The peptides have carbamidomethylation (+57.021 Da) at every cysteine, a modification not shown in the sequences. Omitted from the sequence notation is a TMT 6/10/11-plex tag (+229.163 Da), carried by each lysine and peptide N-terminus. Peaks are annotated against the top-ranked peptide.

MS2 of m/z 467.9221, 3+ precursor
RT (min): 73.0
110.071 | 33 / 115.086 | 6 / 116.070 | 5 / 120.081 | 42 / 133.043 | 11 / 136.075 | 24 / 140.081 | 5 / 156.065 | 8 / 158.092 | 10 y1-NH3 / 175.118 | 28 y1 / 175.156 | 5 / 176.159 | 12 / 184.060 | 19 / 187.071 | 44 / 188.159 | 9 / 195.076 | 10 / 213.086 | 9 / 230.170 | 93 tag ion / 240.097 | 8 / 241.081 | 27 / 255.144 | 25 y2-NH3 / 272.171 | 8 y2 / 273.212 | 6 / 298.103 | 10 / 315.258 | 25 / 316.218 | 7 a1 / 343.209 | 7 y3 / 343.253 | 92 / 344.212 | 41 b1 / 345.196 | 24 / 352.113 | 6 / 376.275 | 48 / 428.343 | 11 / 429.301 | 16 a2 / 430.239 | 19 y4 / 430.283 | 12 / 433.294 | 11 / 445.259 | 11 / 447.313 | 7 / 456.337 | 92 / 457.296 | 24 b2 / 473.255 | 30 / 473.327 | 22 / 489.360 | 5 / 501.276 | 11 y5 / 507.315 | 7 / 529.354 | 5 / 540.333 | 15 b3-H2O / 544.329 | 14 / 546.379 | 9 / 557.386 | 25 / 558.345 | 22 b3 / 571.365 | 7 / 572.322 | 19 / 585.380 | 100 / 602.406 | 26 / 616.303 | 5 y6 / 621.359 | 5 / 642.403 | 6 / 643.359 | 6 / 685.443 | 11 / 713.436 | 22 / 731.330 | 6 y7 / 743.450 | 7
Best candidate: NITLDDASAPR
How sure: near certain
Modifications: only the fixed ones; Molecular formula: C56[13C]4H101N16[15N]O21; Calculated monoisotopic mass: 1400.7462 Da; Explained intensity: 26%; From protein: Cold shock domain-containing protein E1 (CSDE1, O75534); Residues: 759-769; Protein's organism: Homo sapiens; Observed mass: 1400.744 Da; Residues whose order the peaks leave open: none

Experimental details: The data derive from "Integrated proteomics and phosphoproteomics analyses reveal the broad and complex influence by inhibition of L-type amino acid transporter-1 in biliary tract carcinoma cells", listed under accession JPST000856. This sample is of Homo sapiens origin. The sample: strain: KKU-213; material: biliary tract cancer cells; extract: whole proteome. Enzyme: trypsin. Instrument | Q Exactive.